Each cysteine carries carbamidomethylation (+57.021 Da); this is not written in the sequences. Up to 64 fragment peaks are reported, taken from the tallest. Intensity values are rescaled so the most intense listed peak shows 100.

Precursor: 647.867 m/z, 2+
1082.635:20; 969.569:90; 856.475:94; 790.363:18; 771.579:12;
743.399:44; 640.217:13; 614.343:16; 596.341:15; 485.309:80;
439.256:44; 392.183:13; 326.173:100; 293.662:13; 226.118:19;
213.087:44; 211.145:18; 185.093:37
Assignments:
  485.309 y4
  614.343 y5 +E
  743.399 y6 +E
  856.475 y7 +L
  969.569 y8 +L
  1082.635 y9 +I
  213.087 b2 +DP
  326.173 b3 +I
  439.256 b4 +L
  596.341 y5-18
  185.093 a2
  211.145 int PI
  226.118 int PQ
Putative peptide: DPILLEEPQLK
Chance of being right: 99%
Chemical formula: C59H99N13O19
Bond coverage: 6 of 10
From protein: Alcohol dehydrogenase [NADP(+)] (BV898_05127, A0A1W0X0R8)
Location: 332-342
Organism: Hypsibius exemplaris
Measured neutral mass: 1293.719 Da

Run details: Species in the dataset: Ramazzottius varieornatus and Hypsibius exemplaris. Conditions of this sample: material: storage cells; treatment: starved 48 h. Proteins were cut into peptides with trypsin. The peptide ions were fragmented by HCD; the mass spectrometer was Orbitrap Exploris 480.